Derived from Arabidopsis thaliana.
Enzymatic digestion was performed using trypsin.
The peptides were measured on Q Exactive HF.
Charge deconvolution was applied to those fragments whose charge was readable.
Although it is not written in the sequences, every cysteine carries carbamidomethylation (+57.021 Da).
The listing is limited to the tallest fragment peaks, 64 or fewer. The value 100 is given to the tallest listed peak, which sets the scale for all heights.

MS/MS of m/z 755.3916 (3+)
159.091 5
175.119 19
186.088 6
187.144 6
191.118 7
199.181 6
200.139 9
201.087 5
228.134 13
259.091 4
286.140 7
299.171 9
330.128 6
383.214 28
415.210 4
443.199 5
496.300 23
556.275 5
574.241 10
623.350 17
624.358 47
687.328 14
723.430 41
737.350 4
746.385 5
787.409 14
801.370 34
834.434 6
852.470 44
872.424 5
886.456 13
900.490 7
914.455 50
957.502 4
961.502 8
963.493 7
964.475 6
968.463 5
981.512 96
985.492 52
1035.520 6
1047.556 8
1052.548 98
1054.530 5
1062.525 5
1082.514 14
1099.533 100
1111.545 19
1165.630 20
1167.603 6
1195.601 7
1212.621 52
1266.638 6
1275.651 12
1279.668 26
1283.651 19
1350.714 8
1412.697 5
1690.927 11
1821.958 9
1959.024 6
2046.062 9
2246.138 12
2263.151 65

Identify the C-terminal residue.
Residue: arginine (R).

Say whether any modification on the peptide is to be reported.
None.

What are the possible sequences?
AFSHMLNLANLAEEVQIAHR (99%)

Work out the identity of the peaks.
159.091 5 ?
175.119 19 y1
186.088 6 internal AN
187.144 6 ?
191.118 7 a2
199.181 6 ?
200.139 9 internal LN-CO
201.087 5 internal AE
228.134 13 internal LN
259.091 4 internal EE
286.140 7 ?
299.171 9 internal NLA
330.128 6 internal AEE
383.214 28 y3
415.210 4 a4
443.199 5 b4
496.300 23 y4
556.275 5 ?
574.241 10 b5
623.350 17 ?
624.358 47 y5
687.328 14 b6
723.430 41 y6
737.350 4 ?
746.385 5 ?
787.409 14 ?
801.370 34 b7
834.434 6 ?
852.470 44 y7
872.424 5 ?
886.456 13 a8
900.490 7 ?
914.455 50 b8
957.502 4 a9
961.502 8 ?
963.493 7 y8-H2O
964.475 6 y8-NH3
968.463 5 b9-NH3
981.512 96 y8
985.492 52 b9
1035.520 6 y9-NH3
1047.556 8 ?
1052.548 98 y9
1054.530 5 ?
1062.525 5 ?
1082.514 14 b10-NH3
1099.533 100 b10
1111.545 19 ?
1165.630 20 y10
1167.603 6 ?
1195.601 7 b11-NH3
1212.621 52 b11
1266.638 6 b12-NH3
1275.651 12 ?
1279.668 26 y11
1283.651 19 b12
1350.714 8 y12
1412.697 5 b13
1690.927 11 y15
1821.958 9 y16
1959.024 6 y17
2046.062 9 y18
2246.138 12 ?
2263.151 65 ?

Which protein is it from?
Phosphoenolpyruvate carboxylase 3 (PPC3, Q84VW9), residues 97 to 116 (not unique: other genes encoding it, 1).